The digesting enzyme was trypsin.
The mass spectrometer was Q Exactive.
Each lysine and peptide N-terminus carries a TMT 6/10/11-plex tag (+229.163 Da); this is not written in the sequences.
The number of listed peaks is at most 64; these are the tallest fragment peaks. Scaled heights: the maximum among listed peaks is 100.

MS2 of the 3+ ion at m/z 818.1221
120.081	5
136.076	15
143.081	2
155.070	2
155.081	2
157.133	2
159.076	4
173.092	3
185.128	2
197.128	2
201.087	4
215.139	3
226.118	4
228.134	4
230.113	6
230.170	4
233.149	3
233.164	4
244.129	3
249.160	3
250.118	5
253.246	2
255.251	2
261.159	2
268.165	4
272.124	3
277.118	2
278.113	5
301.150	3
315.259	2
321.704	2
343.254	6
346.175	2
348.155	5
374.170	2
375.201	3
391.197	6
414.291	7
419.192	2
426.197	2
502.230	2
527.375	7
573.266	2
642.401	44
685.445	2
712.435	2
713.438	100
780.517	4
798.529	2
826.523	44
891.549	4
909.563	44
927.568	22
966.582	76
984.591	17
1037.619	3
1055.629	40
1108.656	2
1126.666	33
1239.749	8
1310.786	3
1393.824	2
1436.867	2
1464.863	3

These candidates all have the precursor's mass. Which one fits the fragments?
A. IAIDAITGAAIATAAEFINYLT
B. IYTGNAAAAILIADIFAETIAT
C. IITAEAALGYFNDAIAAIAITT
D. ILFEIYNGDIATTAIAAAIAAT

A. Matches among the b and y ions: 13 for A, 1 for B, 1 for C and 1 for D.

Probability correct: 99%
Peak assignments:
m/z 233.149: y2
m/z 343.254: b1
m/z 414.291: b2
m/z 527.375: b3
m/z 642.401: b4
m/z 713.438: b5
m/z 826.523: b6
m/z 927.568: b7
m/z 984.591: b8
m/z 1055.629: b9
m/z 1126.666: b10
m/z 1239.749: b11
m/z 1310.786: b12
m/z 215.139: y2-H2O
m/z 909.563: b7-H2O
m/z 966.582: b8-H2O
m/z 1037.619: b9-H2O
m/z 1108.656: b10-H2O
m/z 1393.824: b13-H2O
m/z 1464.863: b14-H2O
m/z 315.259: a1
m/z 685.445: a5
m/z 798.529: a6
m/z 143.081: internal AA
m/z 155.081: internal AT-H2O
m/z 157.133: internal AI-CO
m/z 159.076: internal TG
m/z 173.092: internal AT
m/z 185.128: internal AI
m/z 201.087: internal AE
m/z 226.118: internal ATA-H2O
m/z 228.134: internal IN
m/z 230.113: internal TGA
m/z 233.164: internal FI-CO
m/z 244.129: internal ATA
m/z 250.118: internal NY-CO
m/z 261.159: internal FI
m/z 272.124: internal AAE
m/z 277.118: internal EF
m/z 278.113: internal NY
m/z 301.150: internal TGAA
m/z 348.155: internal AEF
m/z 375.201: internal FIN
m/z 391.197: internal INY
m/z 419.192: internal AAEF
m/z 120.081: imm. F
m/z 136.076: imm. Y
m/z 230.170: intact tag